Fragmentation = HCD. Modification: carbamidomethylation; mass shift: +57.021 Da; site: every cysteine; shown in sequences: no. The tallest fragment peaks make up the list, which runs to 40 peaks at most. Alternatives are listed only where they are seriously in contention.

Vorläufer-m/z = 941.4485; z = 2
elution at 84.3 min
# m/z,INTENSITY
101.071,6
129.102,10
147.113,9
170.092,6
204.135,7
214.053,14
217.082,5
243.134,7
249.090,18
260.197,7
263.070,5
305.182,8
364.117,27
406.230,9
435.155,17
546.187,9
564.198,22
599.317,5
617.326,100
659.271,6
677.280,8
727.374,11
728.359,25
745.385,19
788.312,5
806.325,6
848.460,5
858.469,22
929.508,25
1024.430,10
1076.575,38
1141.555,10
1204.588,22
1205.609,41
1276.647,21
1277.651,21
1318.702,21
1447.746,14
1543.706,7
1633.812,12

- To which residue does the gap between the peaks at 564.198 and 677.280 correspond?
  Observed difference: 113.082. Matching residue: leucine or isoleucine (L/I). Residue mass: 113.084.

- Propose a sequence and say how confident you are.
  TM[Oxidation]DAELEFAIQPNTTGK
Match confidence: near certain, 99%

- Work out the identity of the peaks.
  immonium Q at 101.07, y1-H2O at 129.10, y1 at 147.11, y2 at 204.14, int. EL at 243.13, b2 at 249.09, int. M[Oxidation]D at 263.07, y3 at 305.18, b3 at 364.12, y4 at 406.23, b4 at 435.16, b5-H2O at 546.19, b5 at 564.20, y6-H2O at 599.32, y6 at 617.33, b6-H2O at 659.27, b6 at 677.28, y7-H2O at 727.37, y7-NH3 at 728.36, y7 at 745.39, b7-H2O at 788.31, b7 at 806.33, y8 at 858.47, y9 at 929.51, b9 at 1024.43, y10 at 1076.58, y11 at 1205.61, y12 at 1318.70, y13 at 1447.75, y15 at 1633.81

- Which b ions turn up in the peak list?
  b2, b3, b4, b5, b6, b7 and b9.

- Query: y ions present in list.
  y1, y2, y3, y4, y6, y7, y8, y9, y10, y11, y12, y13 and y15.

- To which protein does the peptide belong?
  Moesin (MSN, P26038), residues 11 to 27; it is shared, with other genes numbering 2.